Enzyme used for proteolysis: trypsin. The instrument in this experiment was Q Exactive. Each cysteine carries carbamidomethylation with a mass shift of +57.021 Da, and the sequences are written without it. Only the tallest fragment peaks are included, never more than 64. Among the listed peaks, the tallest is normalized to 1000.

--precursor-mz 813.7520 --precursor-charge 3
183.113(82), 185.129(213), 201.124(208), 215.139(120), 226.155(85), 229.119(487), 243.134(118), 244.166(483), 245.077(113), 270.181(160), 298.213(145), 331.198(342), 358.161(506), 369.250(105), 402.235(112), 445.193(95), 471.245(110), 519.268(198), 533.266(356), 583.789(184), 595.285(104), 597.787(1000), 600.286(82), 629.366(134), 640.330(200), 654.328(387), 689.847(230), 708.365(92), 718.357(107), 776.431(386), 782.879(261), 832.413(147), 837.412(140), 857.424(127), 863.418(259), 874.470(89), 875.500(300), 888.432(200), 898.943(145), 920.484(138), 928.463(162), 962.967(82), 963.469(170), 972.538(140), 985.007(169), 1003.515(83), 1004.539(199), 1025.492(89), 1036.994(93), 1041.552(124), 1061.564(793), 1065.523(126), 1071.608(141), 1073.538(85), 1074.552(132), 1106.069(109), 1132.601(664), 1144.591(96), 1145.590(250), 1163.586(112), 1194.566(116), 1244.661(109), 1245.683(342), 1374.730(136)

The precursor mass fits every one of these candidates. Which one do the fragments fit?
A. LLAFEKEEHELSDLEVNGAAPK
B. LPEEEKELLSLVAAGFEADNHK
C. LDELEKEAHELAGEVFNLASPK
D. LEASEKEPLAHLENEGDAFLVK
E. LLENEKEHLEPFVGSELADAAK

LDELEKEAHELAGEVFNLASPK, candidate C. Matches among the b and y ions: 3 for A, 3 for B, 32 for C, 2 for D and 1 for E.

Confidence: confident
Fragment assignments:
m/z 244.166: y(2)
m/z 331.198: y(3)
m/z 402.235: y(4)
m/z 629.366: y(6)
m/z 776.431: y(7)
m/z 875.500: y(8)
m/z 1004.539: y(9)
m/z 1061.564: y(10)
m/z 1132.601: y(11)
m/z 1245.683: y(12)
m/z 1374.730: y(13)
m/z 920.484: y(17)^2
m/z 985.007: y(18)^2
m/z 1041.552: y(19)^2
m/z 1106.069: y(20)^2
m/z 1163.586: y(21)^2
m/z 229.119: b(2)
m/z 358.161: b(3)
m/z 471.245: b(4)
m/z 600.286: b(5)
m/z 857.424: b(7)
m/z 928.463: b(8)
m/z 1065.523: b(9)
m/z 533.266: b(9)^2
m/z 1194.566: b(10)
m/z 597.787: b(10)^2
m/z 654.328: b(11)^2
m/z 689.847: b(12)^2
m/z 718.357: b(13)^2
m/z 782.879: b(14)^2
m/z 832.413: b(15)^2
m/z 962.967: b(17)^2
m/z 226.155: y(2)-H2O
m/z 201.124: a(2)
m/z 185.129: internal-LA
m/z 215.139: internal-EL-CO
m/z 243.134: internal-EL
m/z 245.077: internal-DE
m/z 963.469: b(17)^2 iso1